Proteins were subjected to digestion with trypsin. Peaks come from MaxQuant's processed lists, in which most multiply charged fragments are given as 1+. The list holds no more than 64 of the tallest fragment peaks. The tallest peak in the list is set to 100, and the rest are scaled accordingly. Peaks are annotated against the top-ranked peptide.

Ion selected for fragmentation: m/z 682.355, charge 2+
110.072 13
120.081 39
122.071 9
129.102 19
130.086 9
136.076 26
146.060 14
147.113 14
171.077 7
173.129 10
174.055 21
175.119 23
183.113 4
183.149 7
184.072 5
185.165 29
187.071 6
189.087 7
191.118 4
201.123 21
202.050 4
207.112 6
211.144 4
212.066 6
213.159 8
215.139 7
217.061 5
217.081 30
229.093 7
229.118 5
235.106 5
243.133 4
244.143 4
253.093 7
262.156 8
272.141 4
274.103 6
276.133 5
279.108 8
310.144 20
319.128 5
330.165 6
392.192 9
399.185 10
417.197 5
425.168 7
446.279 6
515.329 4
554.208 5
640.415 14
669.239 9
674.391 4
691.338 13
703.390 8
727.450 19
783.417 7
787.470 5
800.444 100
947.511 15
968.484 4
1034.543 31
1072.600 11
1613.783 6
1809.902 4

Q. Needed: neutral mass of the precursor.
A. Computed: 1362.695 Da. Method: (m/z − 1.00728) × 2.

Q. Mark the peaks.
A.
175.12	y1
515.33	y4
703.39	y6
800.44	y7
947.51	y8
1034.54	y9
217.08	b2
330.17	b3
417.20	b4
783.42	y7-17
399.19	b4-18
189.09	a2
120.08	F immonium

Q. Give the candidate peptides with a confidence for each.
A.
1. TDISFPGMLLNR	confident